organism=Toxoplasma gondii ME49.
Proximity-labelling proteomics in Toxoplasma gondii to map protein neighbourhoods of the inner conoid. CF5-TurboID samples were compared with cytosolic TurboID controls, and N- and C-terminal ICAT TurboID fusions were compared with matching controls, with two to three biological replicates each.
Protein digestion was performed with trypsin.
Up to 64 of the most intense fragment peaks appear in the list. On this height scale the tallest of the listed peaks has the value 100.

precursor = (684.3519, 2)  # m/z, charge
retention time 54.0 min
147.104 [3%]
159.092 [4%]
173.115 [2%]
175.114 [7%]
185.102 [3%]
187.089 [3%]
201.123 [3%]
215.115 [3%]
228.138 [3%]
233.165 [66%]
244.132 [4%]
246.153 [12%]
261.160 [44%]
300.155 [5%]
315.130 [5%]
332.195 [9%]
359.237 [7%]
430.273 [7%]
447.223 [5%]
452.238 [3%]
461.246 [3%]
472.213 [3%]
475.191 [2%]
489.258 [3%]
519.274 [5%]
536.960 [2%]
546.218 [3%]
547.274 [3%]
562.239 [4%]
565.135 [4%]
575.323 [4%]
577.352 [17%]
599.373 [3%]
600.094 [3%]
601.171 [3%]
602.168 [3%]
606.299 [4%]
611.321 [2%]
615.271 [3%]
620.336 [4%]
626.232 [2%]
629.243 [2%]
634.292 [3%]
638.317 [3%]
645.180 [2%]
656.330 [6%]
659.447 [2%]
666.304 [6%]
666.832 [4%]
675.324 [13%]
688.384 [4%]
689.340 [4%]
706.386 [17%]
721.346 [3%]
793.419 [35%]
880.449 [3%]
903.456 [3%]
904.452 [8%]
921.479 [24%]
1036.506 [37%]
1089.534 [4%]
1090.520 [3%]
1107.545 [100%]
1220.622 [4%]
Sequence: FLADQSEFALAR (confidence 0.99)
Modifications: none
Molecular formula: C62H94N16O19
Monoisotopic mass: 1366.6881 Da
Error: +0.8 ppm
Backbone bonds with an ion: 10 of 11
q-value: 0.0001
Protein's organism: Toxoplasma gondii
Precursor neutral mass: 1366.689 Da
Peak annotations:
| m/z | ion |
|---|---|
| 233.165 | a2 |
| 246.153 | y2 |
| 261.160 | b2 |
| 300.155 | int(LAD) |
| 315.130 | int(ADQ) |
| 332.195 | b3 |
| 359.237 | y3 |
| 430.273 | y4 |
| 447.223 | b4 |
| 452.238 | y8-18^2 |
| 461.246 | y8^2 |
| 577.352 | y5 |
| 688.384 | y6-18 |
| 706.386 | y6 |
| 793.419 | y7 |
| 903.456 | y8-18 |
| 904.452 | y8-17 |
| 921.479 | y8 |
| 1036.506 | y9 |
| 1089.534 | y10-18 |
| 1090.520 | y10-17 |
| 1107.545 | y10 |
| 1220.622 | y11 |